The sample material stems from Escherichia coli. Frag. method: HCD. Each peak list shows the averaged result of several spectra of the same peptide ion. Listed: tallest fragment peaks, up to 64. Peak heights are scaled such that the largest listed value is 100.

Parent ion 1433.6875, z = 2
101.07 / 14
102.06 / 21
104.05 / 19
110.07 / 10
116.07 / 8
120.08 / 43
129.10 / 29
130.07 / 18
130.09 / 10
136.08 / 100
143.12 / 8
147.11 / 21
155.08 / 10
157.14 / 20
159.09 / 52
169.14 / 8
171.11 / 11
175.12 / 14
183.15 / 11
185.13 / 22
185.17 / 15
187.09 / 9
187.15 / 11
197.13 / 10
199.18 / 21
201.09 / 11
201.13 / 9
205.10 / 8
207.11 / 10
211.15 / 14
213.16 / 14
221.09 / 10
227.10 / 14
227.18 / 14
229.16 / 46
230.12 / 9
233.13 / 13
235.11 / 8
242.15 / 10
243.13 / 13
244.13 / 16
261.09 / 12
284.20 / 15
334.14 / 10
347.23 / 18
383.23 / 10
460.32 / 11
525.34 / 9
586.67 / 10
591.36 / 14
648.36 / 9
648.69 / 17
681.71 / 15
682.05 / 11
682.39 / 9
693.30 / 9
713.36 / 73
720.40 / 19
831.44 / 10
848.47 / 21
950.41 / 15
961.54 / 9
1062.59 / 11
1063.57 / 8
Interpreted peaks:
147.11 y1 +K
347.23 y3 +TV
460.32 y4 +L
591.36 y5 +M
720.40 y6 +E
848.47 y7 +Q
961.54 y8 +L
1062.59 y9 +T
205.10 b2 +FG
334.14 b3 +E
693.30 b6 +MEV
129.10 y1-H2O
130.09 y1-NH3
229.16 y2-NH3
831.44 y7-NH3
187.09 b2-H2O
157.14 internal AL-CO
185.13 internal AL
201.09 internal EA
201.13 internal TV
207.11 internal AY-CO
221.09 internal YG
235.11 internal AY
242.15 internal LQ
243.13 internal LE
261.09 internal EM
101.07 imm(Q)
102.06 imm(E)
104.05 imm(M)
120.08 imm(F)
136.08 imm(Y)
159.09 imm(W)
First choice: FGEMEVW(ox)ALEAYGAAYTLQEMLTVK, 65%; or FGEM(ox)EVWALEAYGAAYTLQEMLTVK, 25%
From protein: DNA-directed RNA polymerase subunit beta (rpoB, P0A8V2) | Position in protein: 1270-1294